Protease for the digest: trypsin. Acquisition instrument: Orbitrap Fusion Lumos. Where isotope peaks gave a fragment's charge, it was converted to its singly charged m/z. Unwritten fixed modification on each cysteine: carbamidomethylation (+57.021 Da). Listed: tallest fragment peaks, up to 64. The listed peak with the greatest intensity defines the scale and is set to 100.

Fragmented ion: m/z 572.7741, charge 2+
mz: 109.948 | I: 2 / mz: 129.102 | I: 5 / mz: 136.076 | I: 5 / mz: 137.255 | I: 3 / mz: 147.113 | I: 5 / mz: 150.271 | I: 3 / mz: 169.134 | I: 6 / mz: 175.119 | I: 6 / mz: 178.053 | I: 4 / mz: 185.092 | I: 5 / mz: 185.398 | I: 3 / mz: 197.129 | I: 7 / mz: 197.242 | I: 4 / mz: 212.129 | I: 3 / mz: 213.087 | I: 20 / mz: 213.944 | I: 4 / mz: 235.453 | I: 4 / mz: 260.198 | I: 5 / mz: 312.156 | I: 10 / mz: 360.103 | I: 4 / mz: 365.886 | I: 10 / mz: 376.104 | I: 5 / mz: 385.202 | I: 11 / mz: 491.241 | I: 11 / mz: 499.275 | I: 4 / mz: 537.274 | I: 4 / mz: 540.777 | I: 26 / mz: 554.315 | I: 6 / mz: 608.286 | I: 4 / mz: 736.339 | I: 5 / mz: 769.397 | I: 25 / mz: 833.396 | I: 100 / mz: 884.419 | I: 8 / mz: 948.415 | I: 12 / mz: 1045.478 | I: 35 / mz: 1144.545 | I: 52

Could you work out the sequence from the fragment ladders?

Precursor: m/z 572.7741; charge: 2+; neutral mass: 1143.534 Da.

y ladder as read from the C-terminus, with water plus a proton (19.018) as the base:
y1 175.119: +156.101 = R
y(n) 608.286: +433.167 = unidentified residues
y(n) 736.339: +128.053 = Q
y(n) 833.396: +97.057 = P
y(n) 948.415: +115.019 = D
y(n) 1045.478: +97.063 = P
What is left from the last y ion to MH+: 99.06 = V

Reading from the N-terminal end, the b series starts at a proton (1.007):
b2 197.129: +196.122 = possibly P + V (order not shown)
b3 312.156: +115.027 = D
b5 537.274: +225.118 = possibly P + Q (order not shown)

Together the steps give VPDPQ<gap 433.167>R, with each open stretch written as its mass.

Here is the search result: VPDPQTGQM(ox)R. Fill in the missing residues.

The gap of 433.167 is TGQM(ox), calculated 433.163.
Total: 1143.534 Da calculated, 1143.534 Da from the precursor.

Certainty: 0.99
Fragment matches:
* 833.396 = y7
* 1144.545 = precursor
* 1045.478 = y9
* 540.777 = precursor-CH4SO++
* 769.397 = y7-CH4SO
* 213.087 = internal PD
* 948.415 = y8
* 312.156 = b3
* 884.419 = y8-CH4SO
* 197.129 = b2
* 169.134 = a2
* 175.119 = y1
* 736.339 = y6
* 185.092 = internal PD-CO
* 537.274 = b5
* 608.286 = y5